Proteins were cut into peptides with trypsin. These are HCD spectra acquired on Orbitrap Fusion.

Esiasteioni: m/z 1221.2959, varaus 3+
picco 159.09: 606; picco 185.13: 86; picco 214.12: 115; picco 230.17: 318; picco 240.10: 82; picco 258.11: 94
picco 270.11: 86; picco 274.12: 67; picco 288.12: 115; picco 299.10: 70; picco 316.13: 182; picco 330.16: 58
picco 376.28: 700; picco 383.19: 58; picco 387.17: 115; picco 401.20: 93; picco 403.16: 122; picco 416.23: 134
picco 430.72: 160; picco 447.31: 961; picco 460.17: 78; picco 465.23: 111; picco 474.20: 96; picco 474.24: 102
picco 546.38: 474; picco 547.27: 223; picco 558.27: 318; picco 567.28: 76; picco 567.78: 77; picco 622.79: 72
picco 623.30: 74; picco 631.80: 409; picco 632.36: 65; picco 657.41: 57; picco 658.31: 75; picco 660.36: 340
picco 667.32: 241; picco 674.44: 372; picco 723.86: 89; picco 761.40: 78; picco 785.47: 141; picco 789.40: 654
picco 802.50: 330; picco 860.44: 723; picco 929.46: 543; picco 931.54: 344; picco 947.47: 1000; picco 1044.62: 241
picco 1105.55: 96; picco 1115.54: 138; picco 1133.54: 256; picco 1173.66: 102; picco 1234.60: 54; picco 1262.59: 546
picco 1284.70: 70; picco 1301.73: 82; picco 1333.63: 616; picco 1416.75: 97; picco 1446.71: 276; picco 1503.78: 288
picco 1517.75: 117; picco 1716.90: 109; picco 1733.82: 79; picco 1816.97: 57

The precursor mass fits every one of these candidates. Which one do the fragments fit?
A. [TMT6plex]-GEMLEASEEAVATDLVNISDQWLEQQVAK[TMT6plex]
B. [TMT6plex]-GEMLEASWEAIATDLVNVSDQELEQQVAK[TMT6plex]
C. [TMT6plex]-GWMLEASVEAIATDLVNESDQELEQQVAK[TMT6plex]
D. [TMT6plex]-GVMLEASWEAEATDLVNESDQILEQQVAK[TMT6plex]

Choose B, [TMT6plex]-GEMLEASWEAIATDLVNVSDQELEQQVAK[TMT6plex]. How many b and y ions does each candidate match? 14 for A, 24 for B, 12 for C and 7 for D.

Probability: 99%
Annotated peaks:
mz,ion
159.09,immonium W
185.13,int. AI
214.12,int. VN
230.17,whole tag
240.10,int. QE-18
258.11,int. QE
270.11,int. EAS-18
274.12,int. SW
288.12,int. EAS
316.13,int. WE
330.16,int. TDL
376.28,y1
387.17,int. WEA
401.20,int. LEAS
403.16,int. SWE
416.23,b2
447.31,y2
460.17,int. SDQE
474.20,int. EASW
546.38,y3
547.27,b3
632.36,a4
657.41,y4-17
660.36,b4
674.44,y4
761.40,a5
785.47,y5-17
789.40,b5
802.50,y5
860.44,b6
929.46,b7-18
931.54,y6
947.47,b7
1044.62,y7
1105.55,a8
1115.54,b8-18
1133.54,b8
1173.66,y8
1234.60,a9
1262.59,b9
1284.70,y9-17
1301.73,y9
1333.63,b10
1416.75,y10
1446.71,b11
1503.78,y11
1517.75,b12
1716.90,y13
1733.82,b14